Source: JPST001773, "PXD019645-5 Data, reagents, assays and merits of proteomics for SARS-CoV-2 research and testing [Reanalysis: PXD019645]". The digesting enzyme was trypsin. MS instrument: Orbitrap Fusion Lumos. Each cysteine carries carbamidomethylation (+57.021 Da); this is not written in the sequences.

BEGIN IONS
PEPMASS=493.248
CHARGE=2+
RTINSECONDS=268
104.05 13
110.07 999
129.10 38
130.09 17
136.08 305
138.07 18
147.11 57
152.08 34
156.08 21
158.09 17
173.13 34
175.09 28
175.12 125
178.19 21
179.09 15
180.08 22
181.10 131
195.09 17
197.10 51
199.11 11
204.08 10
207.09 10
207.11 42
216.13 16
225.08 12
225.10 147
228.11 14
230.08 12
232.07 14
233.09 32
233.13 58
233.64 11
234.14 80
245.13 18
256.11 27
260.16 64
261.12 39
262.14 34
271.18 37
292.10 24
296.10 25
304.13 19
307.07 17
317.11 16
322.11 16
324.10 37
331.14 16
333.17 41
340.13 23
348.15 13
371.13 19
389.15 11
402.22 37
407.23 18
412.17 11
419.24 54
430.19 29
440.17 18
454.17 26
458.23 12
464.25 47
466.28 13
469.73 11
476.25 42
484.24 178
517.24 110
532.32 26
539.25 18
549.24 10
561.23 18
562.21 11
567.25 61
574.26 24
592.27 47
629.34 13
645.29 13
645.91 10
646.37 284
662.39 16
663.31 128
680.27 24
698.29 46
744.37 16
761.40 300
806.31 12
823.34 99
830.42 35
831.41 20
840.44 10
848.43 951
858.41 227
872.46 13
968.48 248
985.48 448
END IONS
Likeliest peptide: HSDNIMIR
ID confidence: 0.99
Competing matches: n/a
PTMs: none
Theoretical neutral mass: 984.4811 Da
Cleavages seen: 7 of 7
Measured neutral mass: 984.481 Da
Annotated peaks:
104.05	imm(M)
110.07	imm(H)
158.09	y(1)-17
175.12	y(1)
197.10	a(2)
207.09	b(2)-18
225.10	b(2)
230.08	int(DN)
245.13	int(IM)
271.18	y(2)-17
317.11	int(SDN)
322.11	b(3)-18
340.13	b(3)
402.22	y(3)-17
419.24	y(3)
430.19	int(SDNI)
454.17	b(4)
484.24	p-18(2+)
532.32	y(4)
549.24	b(5)-18
567.25	b(5)
629.34	y(5)-17
646.37	y(5)
698.29	b(6)
744.37	y(6)-17
761.40	y(6)
830.42	y(7)-18
831.41	y(7)-17
848.43	y(7)
985.48	p